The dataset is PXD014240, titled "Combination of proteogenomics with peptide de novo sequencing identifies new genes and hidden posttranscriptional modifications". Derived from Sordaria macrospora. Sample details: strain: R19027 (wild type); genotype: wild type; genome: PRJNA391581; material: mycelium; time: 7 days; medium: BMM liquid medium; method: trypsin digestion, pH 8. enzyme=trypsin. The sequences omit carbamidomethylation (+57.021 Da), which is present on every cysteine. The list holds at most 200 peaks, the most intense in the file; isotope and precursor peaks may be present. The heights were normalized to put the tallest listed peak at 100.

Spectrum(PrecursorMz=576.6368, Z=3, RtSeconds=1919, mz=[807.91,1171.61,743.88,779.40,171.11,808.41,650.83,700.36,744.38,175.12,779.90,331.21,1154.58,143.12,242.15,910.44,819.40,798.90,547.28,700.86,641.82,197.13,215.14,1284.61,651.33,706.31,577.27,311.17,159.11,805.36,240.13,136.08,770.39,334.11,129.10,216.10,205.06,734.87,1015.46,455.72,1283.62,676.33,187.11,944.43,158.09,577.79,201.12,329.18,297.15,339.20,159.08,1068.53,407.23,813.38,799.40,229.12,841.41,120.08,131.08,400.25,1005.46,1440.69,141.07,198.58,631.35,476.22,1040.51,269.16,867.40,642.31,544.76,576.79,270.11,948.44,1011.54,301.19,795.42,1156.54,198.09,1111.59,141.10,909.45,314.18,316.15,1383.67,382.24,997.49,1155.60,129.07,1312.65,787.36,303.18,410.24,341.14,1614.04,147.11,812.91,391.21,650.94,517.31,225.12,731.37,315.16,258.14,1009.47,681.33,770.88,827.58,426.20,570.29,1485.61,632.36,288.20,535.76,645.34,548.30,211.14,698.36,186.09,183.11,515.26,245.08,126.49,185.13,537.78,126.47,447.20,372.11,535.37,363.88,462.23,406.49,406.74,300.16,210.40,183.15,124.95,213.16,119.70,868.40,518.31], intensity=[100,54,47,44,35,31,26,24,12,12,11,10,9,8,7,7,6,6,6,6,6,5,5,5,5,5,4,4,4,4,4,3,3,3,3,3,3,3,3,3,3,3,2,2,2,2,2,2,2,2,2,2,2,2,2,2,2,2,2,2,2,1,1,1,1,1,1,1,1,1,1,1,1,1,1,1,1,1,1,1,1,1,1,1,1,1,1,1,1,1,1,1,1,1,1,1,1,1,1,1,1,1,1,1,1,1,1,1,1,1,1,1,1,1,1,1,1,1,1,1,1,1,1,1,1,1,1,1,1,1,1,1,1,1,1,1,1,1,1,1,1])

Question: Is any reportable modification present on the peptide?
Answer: No.

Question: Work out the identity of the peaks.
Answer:
175.12 → y1+ +R
331.21 → y3+ +GV
547.28 → y5+ +SE
676.33 → y6+ +E
537.78 → y9++ +LRE
1171.61 → y10+ +P
650.83 → y11++ +E
700.36 → y12++ +V
743.88 → y13++ +S
779.40 → y14++ +A
807.91 → y15++ +G
171.11 → b2+ +LG
242.15 → b3+ +A
329.18 → b4+ +S
158.09 → y1-NH3+
314.18 → y3-NH3+
787.36 → y7-H2O+
944.43 → y8-NH3+
1154.58 → y10-NH3+
1283.62 → y11-NH3+
641.82 → y11-H2O++
642.31 → y11-NH3++
734.87 → y13-H2O++
770.39 → y14-H2O++
798.90 → y15-H2O++
311.17 → b4-H2O+
410.24 → b5-H2O+
143.12 → a2+
301.19 → a4+
129.07 → internal GA
131.08 → internal AS-CO
141.07 → internal AS-H2O
159.08 → internal AS
159.11 → internal SV-CO
187.11 → internal SV
198.09 → internal GAS-H2O
201.12 → internal VE-CO
211.14 → internal PL
216.10 → internal GAS
229.12 → internal VE
240.13 → internal ASV-H2O
258.14 → internal ASV
315.16 → internal GASV
316.15 → internal SVE
651.33 → y11++ isotope
700.86 → y12++ isotope
744.38 → y13++ isotope
779.90 → y14++ isotope
799.40 → y15-H2O++ isotope
808.41 → y15++ isotope

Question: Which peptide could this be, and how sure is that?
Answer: LGASVEPLREESEGVR (99%)

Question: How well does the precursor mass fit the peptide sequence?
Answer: The calculated m/z equals 576.6356; accordingly, the error equals +2.1 ppm.

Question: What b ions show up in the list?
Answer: b2, b3 and b4.

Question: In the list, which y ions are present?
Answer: y1, y3, y5, y6, y9, y10, y11, y12, y13, y14 and y15.